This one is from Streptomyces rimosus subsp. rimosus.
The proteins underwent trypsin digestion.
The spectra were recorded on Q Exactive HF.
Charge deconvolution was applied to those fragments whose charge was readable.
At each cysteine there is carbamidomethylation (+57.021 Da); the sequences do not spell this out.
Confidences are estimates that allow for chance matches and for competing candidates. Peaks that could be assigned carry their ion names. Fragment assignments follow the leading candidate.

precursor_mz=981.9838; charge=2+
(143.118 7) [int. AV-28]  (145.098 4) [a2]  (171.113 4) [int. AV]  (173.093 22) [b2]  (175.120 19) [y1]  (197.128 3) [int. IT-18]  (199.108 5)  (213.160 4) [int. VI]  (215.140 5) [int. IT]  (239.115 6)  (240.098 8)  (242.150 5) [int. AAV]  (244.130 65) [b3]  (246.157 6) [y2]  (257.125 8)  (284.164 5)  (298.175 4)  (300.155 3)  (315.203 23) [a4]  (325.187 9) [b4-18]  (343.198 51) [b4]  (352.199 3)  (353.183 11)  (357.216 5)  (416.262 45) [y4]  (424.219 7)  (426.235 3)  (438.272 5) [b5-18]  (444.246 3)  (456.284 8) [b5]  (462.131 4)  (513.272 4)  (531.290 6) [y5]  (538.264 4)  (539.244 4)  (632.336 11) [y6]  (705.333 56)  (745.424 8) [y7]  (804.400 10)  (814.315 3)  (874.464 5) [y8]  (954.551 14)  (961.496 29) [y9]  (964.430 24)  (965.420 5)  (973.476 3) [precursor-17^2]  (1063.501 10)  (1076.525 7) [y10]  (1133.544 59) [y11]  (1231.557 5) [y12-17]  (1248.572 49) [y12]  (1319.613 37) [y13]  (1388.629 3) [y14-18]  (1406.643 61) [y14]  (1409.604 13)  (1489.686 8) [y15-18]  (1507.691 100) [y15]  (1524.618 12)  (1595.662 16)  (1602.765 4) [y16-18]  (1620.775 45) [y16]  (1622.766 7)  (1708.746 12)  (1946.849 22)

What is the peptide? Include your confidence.
TAAVITSADGDSELTDGLAR, secure